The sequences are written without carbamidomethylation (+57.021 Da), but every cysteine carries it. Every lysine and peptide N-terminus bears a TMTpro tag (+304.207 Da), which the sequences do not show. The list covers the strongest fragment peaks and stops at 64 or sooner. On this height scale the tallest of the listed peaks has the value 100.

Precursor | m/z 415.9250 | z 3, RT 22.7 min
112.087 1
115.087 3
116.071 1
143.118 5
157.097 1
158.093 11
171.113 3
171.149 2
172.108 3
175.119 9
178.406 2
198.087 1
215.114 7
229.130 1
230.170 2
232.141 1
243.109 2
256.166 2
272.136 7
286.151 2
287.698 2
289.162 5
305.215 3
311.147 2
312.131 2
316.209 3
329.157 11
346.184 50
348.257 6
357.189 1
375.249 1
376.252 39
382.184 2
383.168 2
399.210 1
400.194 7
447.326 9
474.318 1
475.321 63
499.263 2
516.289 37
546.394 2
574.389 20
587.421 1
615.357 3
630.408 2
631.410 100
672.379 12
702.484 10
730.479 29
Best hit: AVVGVVAGGGR (0.99)
Mods: only the fixed ones
Precursor mass error: +0.5 ppm
Intensity explained: 92%
Bond coverage: 9 of 10
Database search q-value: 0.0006
Protein's organism: Homo sapiens
Fragment ions: y1 +R at 175.119, y2 +G at 232.141, y3 +G at 289.162, y4 +G at 346.184, y6 +VA at 516.289, y7 +V at 615.357, y8 +G at 672.379, b1 +A at 376.252, b2 +V at 475.321, b3 +V at 574.389, b4 +G at 631.410, b5 +V at 730.479, y1-NH3 at 158.093, y2-NH3 at 215.114, y3-NH3 at 272.136, y4-NH3 at 329.157, y5-NH3 at 400.194, y6-NH3 at 499.263, a1 at 348.257, a2 at 447.326, a3 at 546.394, a5 at 702.484, internal-VA-CO at 143.118, internal-VG at 157.097, internal-VA at 171.113, internal-AGGG at 243.109, internal-VVG at 256.166, imm R-NH3 at 112.087, intact tag at 305.215

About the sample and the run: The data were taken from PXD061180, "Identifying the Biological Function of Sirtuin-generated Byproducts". Sample source (organism): Homo sapiens. Sample conditions: strain: HCT116; material: cell lysate; extract: soluble fraction after 48-58 °C heat gradient; multiplexed treatments: water control, O-acetyl-ADP-ribose, ADP-ribose, nicotinamide, NAD, AMP (1 mM each). Peptides were generated by digestion with trypsin. Acquisition details: instrument Orbitrap Fusion Lumos, fragmentation HCD.